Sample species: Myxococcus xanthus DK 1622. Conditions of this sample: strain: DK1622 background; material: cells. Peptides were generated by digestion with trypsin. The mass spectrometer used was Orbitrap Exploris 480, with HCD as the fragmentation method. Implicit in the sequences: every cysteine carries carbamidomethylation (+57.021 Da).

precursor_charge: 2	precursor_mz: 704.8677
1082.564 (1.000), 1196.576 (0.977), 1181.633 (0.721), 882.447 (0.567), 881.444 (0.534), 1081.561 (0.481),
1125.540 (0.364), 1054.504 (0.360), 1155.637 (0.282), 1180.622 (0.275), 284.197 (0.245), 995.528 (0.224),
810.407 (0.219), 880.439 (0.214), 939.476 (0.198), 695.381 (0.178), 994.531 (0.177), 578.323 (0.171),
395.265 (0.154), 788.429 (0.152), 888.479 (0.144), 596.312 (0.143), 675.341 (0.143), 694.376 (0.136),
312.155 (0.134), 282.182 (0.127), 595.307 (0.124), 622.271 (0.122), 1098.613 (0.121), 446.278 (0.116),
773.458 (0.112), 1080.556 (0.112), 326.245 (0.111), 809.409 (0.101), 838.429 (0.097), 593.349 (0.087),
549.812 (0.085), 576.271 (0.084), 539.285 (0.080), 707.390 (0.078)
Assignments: 284.20 (b3), 446.28 (y3), 593.35 (y4), 707.39 (y5), 838.43 (y6), 939.48 (y7), 1054.50 (y8), 1125.54 (y9), 1196.58 (y10)
Best match: LVAADTMNFWIK (prob. 99%)
Formula: C66H101N15O17S | Calculated mass: 1407.7221 Da | Explained intensity: 26% | Bond coverage: 8 of 11 | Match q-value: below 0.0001 | Source protein: Kinase, pfkB family (MXAN_3720, Q1D617) | Protein positions: 140-151 | Neutral mass: 1407.721 Da | Residues the ladder does not order: L1-V2, W10-K12
Further peaks fit a co-eluting peptide: LLVSIADVGEYVK [z=2] - 326.25 (b3), 595.31 (y5), 694.38 (y6), 809.41 (y7), 880.44 (y8), 1080.56 (y10)